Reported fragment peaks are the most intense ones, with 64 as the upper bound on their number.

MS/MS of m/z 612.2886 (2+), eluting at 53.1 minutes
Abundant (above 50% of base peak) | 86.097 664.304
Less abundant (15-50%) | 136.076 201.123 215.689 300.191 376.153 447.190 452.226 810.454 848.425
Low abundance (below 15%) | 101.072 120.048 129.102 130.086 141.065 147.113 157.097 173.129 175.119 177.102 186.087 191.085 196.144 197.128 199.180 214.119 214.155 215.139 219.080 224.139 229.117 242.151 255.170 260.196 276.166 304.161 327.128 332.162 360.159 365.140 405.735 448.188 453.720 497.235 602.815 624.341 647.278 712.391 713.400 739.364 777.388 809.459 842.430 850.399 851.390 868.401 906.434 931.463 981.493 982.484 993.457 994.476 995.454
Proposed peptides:
  DLM[Oxidation]AIPDNYR (confident)
Formula: C52H82N14O18S; Explained intensity: 54%; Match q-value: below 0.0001; Observed mass: 1222.563 Da
What each peak is: y5 664.304, immonium L/I 86.097, a2 201.123, b3 376.153, y7 848.425, y3 452.226, immonium Y 136.076, b4 447.190, y6 777.388, internal M[Oxidation]A 219.080, y1 175.119, internal LM[Oxidation]A 332.162, y5-17 647.278, internal M[Oxidation]A-28 191.085, y8 995.454, y8-64 931.463, b2 229.117, internal PDN 327.128

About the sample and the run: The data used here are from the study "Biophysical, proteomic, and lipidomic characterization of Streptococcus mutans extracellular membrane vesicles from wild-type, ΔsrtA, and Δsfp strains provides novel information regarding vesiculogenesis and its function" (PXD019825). Taxonomy: Streptococcus mutans serotype C. The sample: material: cytoplasmic membrane; medium: Terleckyj defined medium; genotype: sfp deletion. The peptides come from proteins digested with trypsin. The data come from Q Exactive HF.